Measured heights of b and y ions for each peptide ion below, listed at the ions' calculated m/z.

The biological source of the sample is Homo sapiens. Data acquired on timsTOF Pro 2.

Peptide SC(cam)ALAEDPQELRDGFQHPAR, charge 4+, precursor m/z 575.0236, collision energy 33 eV
248.070 32 b2
319.107 26 b3
343.209 100 y3
406.712 36 y7(2+)
432.191 34 b4
464.225 44 y8(2+)
480.268 31 y4
503.228 33 b5
542.276 23 y9(2+)
598.818 67 y10(2+)
608.326 24 y5
663.339 29 y11(2+)
727.368 25 y12(2+)
747.298 20 b7
755.395 5 y6
775.895 53 y13(2+)
812.416 35 y7
833.408 29 y14(2+)
897.930 26 y15(2+)
909.410 18 b16(2+)
927.443 25 y8
933.448 67 y16(2+)
972.409 20 b9

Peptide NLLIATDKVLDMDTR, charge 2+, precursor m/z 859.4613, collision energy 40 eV
228.134 51 b2
341.218 65 b3
454.302 49 b4
525.340 100 b5
849.413 88 y7
869.509 41 b8
1092.535 87 y9
1193.583 78 y10
1264.620 36 y11
1377.704 13 y12
1490.788 6 y13

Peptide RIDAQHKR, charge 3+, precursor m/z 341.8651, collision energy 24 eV
303.214 58 y2
320.188 88 y5(2+)
361.191 100 b6(2+)
385.219 59 b3
425.238 66 b7(2+)
440.273 46 y3
456.257 63 b4
568.331 52 y4
584.315 57 b5

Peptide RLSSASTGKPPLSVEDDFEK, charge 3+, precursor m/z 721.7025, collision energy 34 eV
258.150 59 b5(2+)
270.192 33 b2
380.701 38 b8(2+)
423.224 42 y3
441.198 23 y7(2+)
515.294 26 b5
538.251 31 y4
541.801 36 b11(2+)
598.343 22 b12(2+)
602.326 42 b6
638.309 100 y11(2+)
641.859 33 b13(2+)
653.278 31 y5
703.373 27 b7
760.395 39 b8
782.320 38 y6
813.428 33 b16(2+)
870.942 34 b17(2+)
881.389 21 y7
888.490 23 b9
968.421 14 y8
1008.997 23 b19(2+)
1178.558 22 y10
1275.610 17 y11

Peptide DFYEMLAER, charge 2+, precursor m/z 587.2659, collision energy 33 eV
263.103 24 b2
304.162 19 y2
375.199 30 y3
426.166 38 b3
488.283 67 y4
555.209 14 b4
619.323 88 y5
686.249 11 b5
748.366 100 y6
911.429 74 y7

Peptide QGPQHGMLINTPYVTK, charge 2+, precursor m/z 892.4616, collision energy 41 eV
248.160 64 y2
411.199 100 b4
548.258 38 b5
605.279 52 b6
607.345 88 y5
708.393 40 y6
822.436 69 y7
849.404 36 b8
962.488 6 b9
1236.666 10 y11
1373.725 28 y12

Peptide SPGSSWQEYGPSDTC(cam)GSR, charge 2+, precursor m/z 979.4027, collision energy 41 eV
329.146 52 b4
602.257 100 b6
695.278 41 y6
879.362 33 y8
936.384 57 y9
1022.421 6 b9
1079.443 39 b10
1099.447 40 y10
1356.548 67 y12

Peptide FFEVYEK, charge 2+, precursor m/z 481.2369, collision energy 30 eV
276.155 39 y2
439.219 100 y3
538.287 39 y4
667.330 76 y5
814.398 48 y6

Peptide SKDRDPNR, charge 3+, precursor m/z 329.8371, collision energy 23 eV
289.162 41 y2
386.215 37 y3
386.688 63 y6(2+)
450.736 100 y7(2+)
487.262 24 b4